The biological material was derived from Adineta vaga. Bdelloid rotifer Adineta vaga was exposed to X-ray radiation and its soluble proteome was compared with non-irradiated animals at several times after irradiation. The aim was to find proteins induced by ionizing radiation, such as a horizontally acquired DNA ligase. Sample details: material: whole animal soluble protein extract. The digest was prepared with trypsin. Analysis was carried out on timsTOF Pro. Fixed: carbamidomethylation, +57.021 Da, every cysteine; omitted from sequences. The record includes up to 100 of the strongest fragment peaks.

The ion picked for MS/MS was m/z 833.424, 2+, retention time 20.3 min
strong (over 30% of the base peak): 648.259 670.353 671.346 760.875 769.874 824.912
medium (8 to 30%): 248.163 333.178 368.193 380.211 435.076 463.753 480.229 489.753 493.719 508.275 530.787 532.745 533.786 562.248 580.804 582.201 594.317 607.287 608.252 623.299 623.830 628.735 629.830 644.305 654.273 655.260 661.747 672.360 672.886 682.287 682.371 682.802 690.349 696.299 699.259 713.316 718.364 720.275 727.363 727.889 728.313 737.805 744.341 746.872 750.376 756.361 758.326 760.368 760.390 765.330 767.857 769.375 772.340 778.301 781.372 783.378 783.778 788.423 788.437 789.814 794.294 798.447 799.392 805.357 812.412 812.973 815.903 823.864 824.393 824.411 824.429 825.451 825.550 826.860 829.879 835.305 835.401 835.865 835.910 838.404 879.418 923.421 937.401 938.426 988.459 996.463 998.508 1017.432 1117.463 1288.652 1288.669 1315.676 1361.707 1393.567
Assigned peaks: 607.287 [y5] | 670.353 [b6] | 798.447 [b7] | 594.317 [b10^2] | 1288.669 [b11] | 760.368 [b13^2] | 671.346 [b12-H2O^2] | 824.411 [precursor-H2O^2] | 824.912 [precursor-NH3^2] | 760.875 [b13^2+i]
First choice: GRIEVDKNFQTACK [strong, 90%]
Mods: only the fixed ones | Molecular formula: C70H116N22O23S | Backbone bonds with an ion: 6 of 13 | Order taken from the database: G1-D6, N8-F9, A12-C13